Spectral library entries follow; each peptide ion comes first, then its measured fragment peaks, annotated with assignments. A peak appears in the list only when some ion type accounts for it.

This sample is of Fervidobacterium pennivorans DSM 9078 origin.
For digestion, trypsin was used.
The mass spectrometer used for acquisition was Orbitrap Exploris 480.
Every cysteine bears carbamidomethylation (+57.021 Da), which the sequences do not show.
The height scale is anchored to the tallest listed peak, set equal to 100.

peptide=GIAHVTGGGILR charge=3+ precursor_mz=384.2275
m/z: 143.118 Int.: 100.0 (a2)
m/z: 158.092 Int.: 7.2 (y1-NH3)
m/z: 171.113 Int.: 8.3 (b2)
m/z: 175.119 Int.: 35.2 (y1)
m/z: 201.147 Int.: 4.1 (y3++)
m/z: 271.177 Int.: 6.0 (y2-NH3)
m/z: 288.203 Int.: 33.7 (y2)
m/z: 308.171 Int.: 12.8 (internal AHV)
m/z: 315.167 Int.: 6.0 (internal VTGG)
m/z: 351.213 Int.: 5.8 (a4)
m/z: 379.207 Int.: 5.5 (b4)
m/z: 401.288 Int.: 5.5 (y3)
m/z: 409.216 Int.: 3.0 (internal AHVT)
m/z: 446.261 Int.: 2.8 (y9-H2O++)
m/z: 455.266 Int.: 5.6 (y9++)
m/z: 458.307 Int.: 9.4 (y4)
m/z: 490.786 Int.: 3.6 (y10++)
m/z: 515.330 Int.: 9.5 (y5)
m/z: 572.353 Int.: 25.5 (y6)
m/z: 673.398 Int.: 33.4 (y7)
m/z: 693.367 Int.: 3.7 (b8)
m/z: 750.385 Int.: 3.6 (b9)
m/z: 754.459 Int.: 3.0 (y8-H2O)
m/z: 772.467 Int.: 37.5 (y8)
Est. probability: 99%

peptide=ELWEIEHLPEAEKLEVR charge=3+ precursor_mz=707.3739
m/z: 159.092 Int.: 70.5 (Imm-W)
m/z: 175.120 Int.: 12.3 (y1)
m/z: 215.139 Int.: 59.1 (a2)
m/z: 225.124 Int.: 6.2 (b2-H2O)
m/z: 243.134 Int.: 16.0 (b2)
m/z: 274.188 Int.: 17.8 (y2)
m/z: 380.193 Int.: 22.0 (internal IEH)
m/z: 403.233 Int.: 6.0 (y3)
m/z: 411.203 Int.: 8.8 (b3-H2O)
m/z: 422.750 Int.: 5.2 (y7++)
m/z: 429.212 Int.: 6.8 (b3)
m/z: 509.235 Int.: 7.0 (internal EIEH)
m/z: 516.316 Int.: 12.9 (y4)
m/z: 535.794 Int.: 15.8 (y9++)
m/z: 558.249 Int.: 6.5 (b4)
m/z: 592.334 Int.: 7.7 (y10++)
m/z: 644.413 Int.: 10.9 (y5)
m/z: 660.864 Int.: 7.9 (y11++)
m/z: 701.371 Int.: 5.3 (prec-H2O+++)
m/z: 716.371 Int.: 17.9 (y12-H2O++)
m/z: 725.389 Int.: 9.1 (y12++)
m/z: 773.452 Int.: 8.0 (y6)
m/z: 781.929 Int.: 12.8 (y13++)
m/z: 837.447 Int.: 6.1 (y14-H2O++)
m/z: 844.489 Int.: 10.8 (y7)
m/z: 846.451 Int.: 15.3 (y14++)
m/z: 939.491 Int.: 20.8 (y15++)
m/z: 973.532 Int.: 6.6 (y8)
m/z: 1050.532 Int.: 7.8 (b8)
m/z: 1070.584 Int.: 100.0 (y9)
m/z: 1183.665 Int.: 16.6 (y10)
m/z: 1320.740 Int.: 5.3 (y11)
Est. probability: 99%

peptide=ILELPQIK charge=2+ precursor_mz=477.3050
m/z: 129.102 Int.: 27.0 (y1-H2O)
m/z: 130.086 Int.: 6.6 (y1-NH3)
m/z: 147.112 Int.: 12.7 (y1)
m/z: 183.148 Int.: 2.5 (internal LP-CO)
m/z: 199.180 Int.: 100.0 (a2)
m/z: 211.144 Int.: 2.2 (internal LP)
m/z: 215.138 Int.: 10.7 (internal LE-CO)
m/z: 225.122 Int.: 2.2 (internal LE-H2O)
m/z: 226.118 Int.: 53.2 (internal PQ)
m/z: 227.175 Int.: 38.4 (b2)
m/z: 242.186 Int.: 1.7 (y2-H2O)
m/z: 243.133 Int.: 15.3 (internal LE)
m/z: 260.196 Int.: 16.7 (y2)
m/z: 338.207 Int.: 2.9 (b3-H2O)
m/z: 339.203 Int.: 31.1 (internal LPQ)
m/z: 356.218 Int.: 12.1 (b3)
m/z: 370.243 Int.: 2.0 (y3-H2O)
m/z: 371.232 Int.: 5.1 (y3-NH3)
m/z: 388.255 Int.: 4.5 (y3)
m/z: 452.287 Int.: 3.7 (internal LPQI)
m/z: 467.294 Int.: 3.2 (y4-H2O)
m/z: 468.246 Int.: 4.5 (internal ELPQ)
m/z: 485.308 Int.: 99.4 (y4)
m/z: 598.392 Int.: 23.0 (y5)
m/z: 694.405 Int.: 3.0 (b6)
m/z: 709.427 Int.: 14.1 (y6-H2O)
m/z: 727.434 Int.: 53.5 (y6)
m/z: 840.519 Int.: 33.2 (y7)
Est. probability: 99%

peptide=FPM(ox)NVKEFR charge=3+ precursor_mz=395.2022
m/z: 120.081 Int.: 100.0 (Imm-F)
m/z: 175.119 Int.: 14.8 (y1)
m/z: 322.187 Int.: 11.2 (y2)
m/z: 346.179 Int.: 9.3 (y8+++)
m/z: 359.139 Int.: 3.1 (internal PM(ox)N)
m/z: 438.241 Int.: 6.3 (y7-CH4SO++)
m/z: 451.229 Int.: 6.2 (y3)
m/z: 470.239 Int.: 3.9 (y7++)
m/z: 486.767 Int.: 15.4 (y8-CH4SO++)
m/z: 518.765 Int.: 17.8 (y8++)
m/z: 579.323 Int.: 7.9 (y4)
m/z: 678.396 Int.: 2.5 (y5)
m/z: 775.411 Int.: 2.0 (y6-NH3)
m/z: 792.435 Int.: 9.8 (y6)
m/z: 875.471 Int.: 5.3 (y7-CH4SO)
Est. probability: 99%

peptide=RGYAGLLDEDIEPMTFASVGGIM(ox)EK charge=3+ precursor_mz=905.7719
m/z: 120.081 Int.: 45.3 (Imm-F)
m/z: 129.102 Int.: 54.8 (y1-H2O)
m/z: 130.086 Int.: 12.7 (y1-NH3)
m/z: 136.076 Int.: 24.4 (Imm-Y)
m/z: 147.113 Int.: 41.4 (y1)
m/z: 312.138 Int.: 22.0 (internal PMT-H2O)
m/z: 330.148 Int.: 17.3 (internal PMT)
m/z: 423.189 Int.: 19.8 (y3)
m/z: 431.203 Int.: 30.7 (b4-NH3)
m/z: 586.319 Int.: 15.5 (y6-CH4SO)
m/z: 593.295 Int.: 12.4 (y5)
m/z: 618.332 Int.: 16.1 (b6)
m/z: 650.315 Int.: 41.8 (y6)
m/z: 731.416 Int.: 19.3 (b7)
m/z: 749.375 Int.: 14.2 (y7)
m/z: 772.415 Int.: 15.8 (y8-CH4SO)
m/z: 836.417 Int.: 31.6 (y8)
m/z: 843.456 Int.: 17.3 (y9-CH4SO)
m/z: 846.451 Int.: 28.6 (b8)
m/z: 889.448 Int.: 14.0 (y9-H2O)
m/z: 1054.524 Int.: 28.3 (y10)
m/z: 1090.516 Int.: 92.0 (b10)
m/z: 1155.578 Int.: 25.2 (y11)
m/z: 1203.588 Int.: 23.9 (b11)
m/z: 1332.641 Int.: 100.0 (b12)
m/z: 1383.659 Int.: 25.7 (y13)
m/z: 1512.685 Int.: 15.3 (y14)
Est. probability: 99%

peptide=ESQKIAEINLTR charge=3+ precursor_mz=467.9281
m/z: 158.092 Int.: 4.8 (y1-NH3)
m/z: 175.119 Int.: 26.2 (y1)
m/z: 189.087 Int.: 7.1 (a2)
m/z: 199.071 Int.: 6.2 (b2-H2O)
m/z: 259.139 Int.: 9.6 (y2-NH3)
m/z: 276.167 Int.: 24.5 (y2)
m/z: 314.169 Int.: 4.2 (internal IAE)
m/z: 327.129 Int.: 7.7 (b3-H2O)
m/z: 372.222 Int.: 2.9 (y3-NH3)
m/z: 389.251 Int.: 35.5 (y3)
m/z: 442.266 Int.: 7.4 (internal KIAE)
m/z: 455.224 Int.: 9.9 (b4-H2O)
m/z: 486.267 Int.: 19.7 (y4-NH3)
m/z: 503.293 Int.: 100.0 (y4)
m/z: 568.309 Int.: 29.6 (b5-H2O)
m/z: 599.352 Int.: 6.2 (y5-NH3)
m/z: 616.377 Int.: 26.5 (y5)
m/z: 639.343 Int.: 14.2 (b6-H2O)
m/z: 657.351 Int.: 4.4 (b6)
m/z: 727.409 Int.: 4.9 (y6-H2O)
m/z: 728.396 Int.: 8.5 (y6-NH3)
m/z: 745.418 Int.: 13.2 (y6)
m/z: 768.388 Int.: 18.7 (b7-H2O)
m/z: 786.396 Int.: 7.8 (b7)
m/z: 798.447 Int.: 3.3 (y7-H2O)
m/z: 816.455 Int.: 13.4 (y7)
m/z: 929.535 Int.: 7.6 (y8)
Est. probability: 99%